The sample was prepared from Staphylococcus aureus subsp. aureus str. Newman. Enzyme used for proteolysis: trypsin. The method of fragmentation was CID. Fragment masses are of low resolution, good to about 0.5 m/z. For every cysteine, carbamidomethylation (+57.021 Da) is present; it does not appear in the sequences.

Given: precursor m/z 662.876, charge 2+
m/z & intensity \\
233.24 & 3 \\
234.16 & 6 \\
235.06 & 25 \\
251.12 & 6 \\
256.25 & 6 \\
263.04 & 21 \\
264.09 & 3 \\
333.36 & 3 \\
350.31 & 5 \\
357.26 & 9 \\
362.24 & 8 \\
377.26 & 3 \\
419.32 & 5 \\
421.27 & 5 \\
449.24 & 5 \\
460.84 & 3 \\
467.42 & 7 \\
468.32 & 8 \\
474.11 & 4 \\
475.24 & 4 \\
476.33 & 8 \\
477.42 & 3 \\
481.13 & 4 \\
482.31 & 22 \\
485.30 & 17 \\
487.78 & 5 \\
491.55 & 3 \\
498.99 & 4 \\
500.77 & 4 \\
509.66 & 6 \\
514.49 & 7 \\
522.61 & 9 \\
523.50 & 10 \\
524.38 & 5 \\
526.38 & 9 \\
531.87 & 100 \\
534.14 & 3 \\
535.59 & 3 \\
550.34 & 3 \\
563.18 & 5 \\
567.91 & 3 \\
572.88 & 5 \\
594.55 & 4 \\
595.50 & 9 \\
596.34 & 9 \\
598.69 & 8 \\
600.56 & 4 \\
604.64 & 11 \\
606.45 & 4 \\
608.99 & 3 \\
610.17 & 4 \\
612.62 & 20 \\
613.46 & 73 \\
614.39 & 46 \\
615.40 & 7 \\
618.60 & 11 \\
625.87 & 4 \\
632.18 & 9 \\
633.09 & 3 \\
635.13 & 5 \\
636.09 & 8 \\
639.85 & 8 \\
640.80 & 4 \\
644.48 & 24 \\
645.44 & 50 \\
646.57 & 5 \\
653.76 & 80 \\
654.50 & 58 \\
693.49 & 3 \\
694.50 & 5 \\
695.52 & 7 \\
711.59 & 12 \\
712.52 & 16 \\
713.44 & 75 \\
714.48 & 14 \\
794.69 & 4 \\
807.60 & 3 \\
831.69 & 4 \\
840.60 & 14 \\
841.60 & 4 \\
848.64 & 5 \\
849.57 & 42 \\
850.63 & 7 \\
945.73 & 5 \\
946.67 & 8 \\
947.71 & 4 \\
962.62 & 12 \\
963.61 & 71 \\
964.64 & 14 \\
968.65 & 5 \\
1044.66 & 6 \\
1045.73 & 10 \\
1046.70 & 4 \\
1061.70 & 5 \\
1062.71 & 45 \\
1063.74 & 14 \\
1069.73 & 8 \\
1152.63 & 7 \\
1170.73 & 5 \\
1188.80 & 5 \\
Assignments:
256.25	y2 +TK[+8.0142]
357.26	y3 +T
485.30	y4 +Q
614.39	y5 +E
713.44	y6 +V
849.57	y7 +K[+8.0142]
963.61	y8 +N
482.31	y8++
1062.71	y9 +V
531.87	y9++
613.46	y10++ +Y
362.24	b3 +VYV
476.33	b4 +N
711.59	b6 +K[+8.0142]V
840.60	b7 +E
968.65	b8 +Q
1069.73	b9 +T
1170.73	b10 +T
467.42	y4-H2O
468.32	y4-NH3
695.52	y6-H2O
946.67	y8-NH3
1044.66	y9-H2O
1045.73	y9-NH3
604.64	y10-H2O++
693.49	b6-H2O
694.50	b6-NH3
1152.63	b10-H2O
235.06	a2
653.76	prec-H2O++
477.42	b4 M+1
615.40	y5 M+1
714.48	y6 M+1
841.60	b7 M+1
850.63	y7 M+1
947.71	y8-NH3 M+1
964.64	y8 M+1
1046.70	y9-NH3 M+1
1063.74	y9 M+1
Leading candidate: VYVNK[+8.0142]VEQTTK[+8.0142]
ID confidence: confident
Mods: a heavy SILAC label on K5 and a heavy SILAC label on K11
Monoisotopic mass: 1323.7369 Da
Share of listed intensity explained: 63%
Backbone bonds with an ion: 10 of 10
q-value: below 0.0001
Protein match: Transcription termination/antitermination protein NusA (nusA, A0A0H3K8E2)
Protein positions: 181-191
Neutral mass: 1323.737 Da
Stretches of unproven order: none